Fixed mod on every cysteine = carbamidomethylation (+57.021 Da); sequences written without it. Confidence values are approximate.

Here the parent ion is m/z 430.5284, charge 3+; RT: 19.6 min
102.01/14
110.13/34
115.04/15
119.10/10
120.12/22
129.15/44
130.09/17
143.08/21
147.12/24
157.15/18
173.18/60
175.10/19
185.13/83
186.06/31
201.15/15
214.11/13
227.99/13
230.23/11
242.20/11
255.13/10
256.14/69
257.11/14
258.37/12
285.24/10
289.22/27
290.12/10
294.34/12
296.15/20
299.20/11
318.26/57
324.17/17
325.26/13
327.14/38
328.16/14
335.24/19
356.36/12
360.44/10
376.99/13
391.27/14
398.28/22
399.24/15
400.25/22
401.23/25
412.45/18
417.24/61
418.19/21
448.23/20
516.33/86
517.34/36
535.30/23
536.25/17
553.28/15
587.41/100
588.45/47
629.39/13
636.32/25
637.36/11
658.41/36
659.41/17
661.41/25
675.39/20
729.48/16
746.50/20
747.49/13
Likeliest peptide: HWNDTTSICR [0.99]
Molecular formula: C53H80N18O18S
Calculated monoisotopic mass: 1288.5619 Da
Intensity explained: 14%
Source protein: Transmembrane protein (TGME49_215980, A0A125YHJ4)
Location: 176-185
Species: Toxoplasma gondii
Marked peaks: 110.13 (immonium H), 157.15 (y1-H2O), 175.10 (y1), 296.15 (a2), 324.17 (b2), 335.24 (y2), 448.23 (y3), 535.30 (y4), 553.28 (b4), 636.32 (y5), 637.36 (y5 iso1)

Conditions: In terms of species, the sample is from Toxoplasma gondii. The protease here was trypsin. Acquisition instrument: Orbitrap Eclipse. Expect fragment mass errors of up to 0.5 m/z.